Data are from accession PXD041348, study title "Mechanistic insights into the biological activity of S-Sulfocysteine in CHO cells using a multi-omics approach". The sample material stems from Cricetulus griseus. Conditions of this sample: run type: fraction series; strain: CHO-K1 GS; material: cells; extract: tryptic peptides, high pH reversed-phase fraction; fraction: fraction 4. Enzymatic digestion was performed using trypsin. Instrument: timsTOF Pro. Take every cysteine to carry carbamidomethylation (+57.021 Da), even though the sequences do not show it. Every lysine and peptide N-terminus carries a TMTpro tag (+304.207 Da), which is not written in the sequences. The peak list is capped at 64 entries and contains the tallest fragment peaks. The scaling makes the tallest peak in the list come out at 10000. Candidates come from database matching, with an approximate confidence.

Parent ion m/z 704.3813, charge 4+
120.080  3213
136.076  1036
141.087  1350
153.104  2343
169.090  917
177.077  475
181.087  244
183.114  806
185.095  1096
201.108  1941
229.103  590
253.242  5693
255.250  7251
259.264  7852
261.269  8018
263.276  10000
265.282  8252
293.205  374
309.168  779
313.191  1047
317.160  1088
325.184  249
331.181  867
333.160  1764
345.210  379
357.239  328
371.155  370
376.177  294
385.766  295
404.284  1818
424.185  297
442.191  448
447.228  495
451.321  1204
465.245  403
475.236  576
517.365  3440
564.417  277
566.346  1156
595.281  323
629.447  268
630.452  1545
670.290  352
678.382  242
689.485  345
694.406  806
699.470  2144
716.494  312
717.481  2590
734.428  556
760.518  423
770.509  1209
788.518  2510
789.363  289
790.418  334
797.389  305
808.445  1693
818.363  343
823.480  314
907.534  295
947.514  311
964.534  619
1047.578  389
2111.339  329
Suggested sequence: VIISAPSADAPMFVM(+15.99)GVNQDK - 0.55; or VIISAPSADAPM(+15.99)FVMGVNQDK - 0.40
The doubt is over which residue is modified.
Identified fragments (first sequence): imm F = 120.080, PSAD internal = 371.155, b1+ = 404.284, PSADA internal = 442.191, y1+ = 451.321, PMFV internal = 475.236, b2+ = 517.365, y2+ = 566.346, b3+ = 630.452, a4+ = 689.485, y3+ = 694.406, b4-H2O+ = 699.470, b4+ = 717.481, b5-H2O+ = 770.509, b5+ = 788.518, y4+ = 808.445, y6-NH3+ = 947.514, y6+ = 964.534, y7-CH4SO+ = 1047.578